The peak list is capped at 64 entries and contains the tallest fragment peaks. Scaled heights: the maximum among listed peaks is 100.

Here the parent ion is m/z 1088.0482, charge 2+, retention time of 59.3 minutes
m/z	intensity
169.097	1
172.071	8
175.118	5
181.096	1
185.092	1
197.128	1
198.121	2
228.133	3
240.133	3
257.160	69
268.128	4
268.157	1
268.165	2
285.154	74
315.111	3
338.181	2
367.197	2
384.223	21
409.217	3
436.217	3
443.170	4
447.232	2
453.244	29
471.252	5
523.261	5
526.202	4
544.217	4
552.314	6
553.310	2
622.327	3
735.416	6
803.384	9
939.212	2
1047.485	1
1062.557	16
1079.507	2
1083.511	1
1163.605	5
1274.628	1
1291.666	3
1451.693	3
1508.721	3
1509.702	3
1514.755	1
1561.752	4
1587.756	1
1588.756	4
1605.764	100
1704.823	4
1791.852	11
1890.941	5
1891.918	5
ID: (cam)-NIVSVPGC(cam)QTPTELVNAYR
P(correct): 85%
Explained intensity: 90% | From protein: 2-dehydro-3-deoxy-phosphogluconate aldolase (PTTT1_LOCUS46419, A0A8J9XBQ2) | Residues: 142-160 | Measured neutral mass: 2174.082 Da | Order not shown by the fragments: P11-E13
Peak identities: 175.118 (y1), 338.181 (y2), 409.217 (y3), 523.261 (y4), 622.327 (y5), 735.416 (y6), 1062.557 (y9), 1163.605 (y10), 1291.666 (y11), 1451.693 (y12), 1508.721 (y13), 1605.764 (y14), 803.384 (y14(2+)), 1704.823 (y15), 1791.852 (y16), 1890.941 (y17), 172.071 (b1), 285.154 (b2), 384.223 (b3), 471.252 (b4), 1274.628 (y11-NH3), 1587.756 (y14-H2O), 1588.756 (y14-NH3), 268.128 (b2-NH3), 367.197 (b3-NH3), 453.244 (b4-H2O), 552.314 (b5-H2O), 257.160 (a2), 197.128 (int. VP), 315.111 (int. PGC(cam)), 443.170 (int. PGC(cam)Q), 544.217 (int. PGC(cam)QT)

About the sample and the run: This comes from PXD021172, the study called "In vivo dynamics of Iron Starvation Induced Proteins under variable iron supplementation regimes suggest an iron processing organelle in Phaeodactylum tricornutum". The sample was obtained from Phaeodactylum tricornutum. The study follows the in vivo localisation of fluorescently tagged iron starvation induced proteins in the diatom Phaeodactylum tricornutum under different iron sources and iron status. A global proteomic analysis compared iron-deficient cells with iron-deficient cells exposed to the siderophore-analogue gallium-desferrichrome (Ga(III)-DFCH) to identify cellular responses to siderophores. Recorded for this sample: material: cells. The protease here was trypsin. Acquisition instrument: Q Exactive Plus.